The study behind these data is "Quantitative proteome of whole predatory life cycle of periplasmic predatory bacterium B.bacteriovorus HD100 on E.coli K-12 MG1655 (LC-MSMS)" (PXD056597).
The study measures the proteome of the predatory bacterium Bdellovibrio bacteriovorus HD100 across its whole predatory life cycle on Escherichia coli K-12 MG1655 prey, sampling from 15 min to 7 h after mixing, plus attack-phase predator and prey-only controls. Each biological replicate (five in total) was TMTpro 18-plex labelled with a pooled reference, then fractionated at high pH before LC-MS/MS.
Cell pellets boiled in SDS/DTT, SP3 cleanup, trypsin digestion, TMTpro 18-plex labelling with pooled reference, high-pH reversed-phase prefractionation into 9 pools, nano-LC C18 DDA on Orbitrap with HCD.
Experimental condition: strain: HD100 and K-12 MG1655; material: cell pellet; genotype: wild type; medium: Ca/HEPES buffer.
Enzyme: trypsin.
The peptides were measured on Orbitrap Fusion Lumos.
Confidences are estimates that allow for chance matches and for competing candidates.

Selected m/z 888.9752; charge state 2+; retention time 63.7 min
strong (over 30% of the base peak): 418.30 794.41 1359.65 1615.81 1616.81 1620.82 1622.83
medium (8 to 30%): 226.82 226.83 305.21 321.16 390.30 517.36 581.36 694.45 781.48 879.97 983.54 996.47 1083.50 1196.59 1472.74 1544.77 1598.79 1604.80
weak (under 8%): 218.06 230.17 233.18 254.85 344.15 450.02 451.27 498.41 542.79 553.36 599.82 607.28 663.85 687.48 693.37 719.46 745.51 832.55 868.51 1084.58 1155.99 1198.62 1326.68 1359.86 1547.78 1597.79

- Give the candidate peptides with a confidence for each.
  [+304.2071]-IYISSDTNQIYR
Est. probability: 99%

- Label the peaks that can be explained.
  - 451.27: y3
- 693.37: y5
- 794.41: y6
- 996.47: y8
- 1083.50: y9
- 1196.59: y10
- 1359.65: y11
- 418.30: b1
- 581.36: b2
- 694.45: b3
- 781.48: b4
- 868.51: b5
- 983.54: b6
- 1084.58: b7
- 1198.62: b8
- 1326.68: b9
- 321.16: y2-17
- 390.30: a1
- 553.36: a2
- 879.97: p-18^2+
- 344.15: internal TNQ
- 305.21: tag ion

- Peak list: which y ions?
  y3, y5, y6, y8, y9, y10 and y11.

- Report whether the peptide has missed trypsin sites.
  None were missed.

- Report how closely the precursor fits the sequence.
  Error -1.1 ppm vs. calculated m/z 888.9762.